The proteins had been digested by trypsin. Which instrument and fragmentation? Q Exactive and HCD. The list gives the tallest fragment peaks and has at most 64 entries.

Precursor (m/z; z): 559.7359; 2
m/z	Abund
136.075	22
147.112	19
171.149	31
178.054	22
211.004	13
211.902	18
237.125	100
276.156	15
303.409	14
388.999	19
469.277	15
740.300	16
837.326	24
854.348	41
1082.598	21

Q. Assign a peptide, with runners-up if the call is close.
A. TYNSDDFEK
Certainty: 99%

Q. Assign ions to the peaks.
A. 237.13 = a2, 854.35 = y7, 837.33 = y7-NH3, 136.08 = Y immonium, 147.11 = y1, 740.30 = y6, 276.16 = y2